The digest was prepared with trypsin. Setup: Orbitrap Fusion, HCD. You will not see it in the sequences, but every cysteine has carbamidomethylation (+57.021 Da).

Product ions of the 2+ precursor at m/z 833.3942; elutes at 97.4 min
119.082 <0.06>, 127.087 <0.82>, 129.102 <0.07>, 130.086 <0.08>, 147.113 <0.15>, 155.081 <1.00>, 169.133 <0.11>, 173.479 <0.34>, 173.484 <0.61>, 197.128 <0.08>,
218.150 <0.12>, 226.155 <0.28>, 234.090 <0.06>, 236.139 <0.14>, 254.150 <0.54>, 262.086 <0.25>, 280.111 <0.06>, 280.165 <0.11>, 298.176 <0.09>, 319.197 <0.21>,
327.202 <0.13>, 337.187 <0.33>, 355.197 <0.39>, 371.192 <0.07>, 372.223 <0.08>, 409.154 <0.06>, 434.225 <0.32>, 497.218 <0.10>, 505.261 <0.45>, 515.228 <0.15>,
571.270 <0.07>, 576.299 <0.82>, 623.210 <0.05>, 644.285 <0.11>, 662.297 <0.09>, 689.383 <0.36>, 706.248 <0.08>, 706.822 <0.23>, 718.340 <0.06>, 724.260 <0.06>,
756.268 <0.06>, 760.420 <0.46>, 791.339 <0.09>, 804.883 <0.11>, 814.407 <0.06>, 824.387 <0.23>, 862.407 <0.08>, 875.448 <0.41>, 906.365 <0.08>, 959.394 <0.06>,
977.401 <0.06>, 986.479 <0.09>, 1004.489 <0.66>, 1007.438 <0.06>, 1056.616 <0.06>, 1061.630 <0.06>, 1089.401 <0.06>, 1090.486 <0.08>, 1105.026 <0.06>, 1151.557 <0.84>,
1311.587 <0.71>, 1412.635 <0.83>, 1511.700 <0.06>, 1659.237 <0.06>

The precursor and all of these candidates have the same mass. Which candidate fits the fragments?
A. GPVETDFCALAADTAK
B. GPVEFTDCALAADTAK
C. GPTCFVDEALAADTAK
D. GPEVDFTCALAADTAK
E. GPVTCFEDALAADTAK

Choose E, GPVTCFEDALAADTAK. Ion types: b and y; matched: 17 for A, 17 for B, 16 for C, 14 for D and 25 for E.

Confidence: confident
Matched peaks:
147.113: y1
218.150: y2
319.197: y3
434.225: y4
505.261: y5
576.299: y6
689.383: y7
760.420: y8
875.448: y9
1004.489: y10
1151.557: y11
1311.587: y12
1412.635: y13
706.822: y13 2+
1511.700: y14
804.883: y15 2+
155.081: b2
254.150: b3
355.197: b4
515.228: b5
662.297: b6
791.339: b7
906.365: b8
977.401: b9
1090.486: b10
129.102: y1-H2O
130.086: y1-NH3
986.479: y10-H2O
236.139: b3-H2O
337.187: b4-H2O
497.218: b5-H2O
644.285: b6-H2O
959.394: b9-H2O
127.087: a2
226.155: a3
327.202: a4
824.387: precursor-H2O 2+
169.133: internal PV-CO
197.128: internal PV
234.090: internal TC-CO
262.086: internal TC
280.165: internal PVT-H2O
298.176: internal PVT
371.192: internal DALA
409.154: internal TCF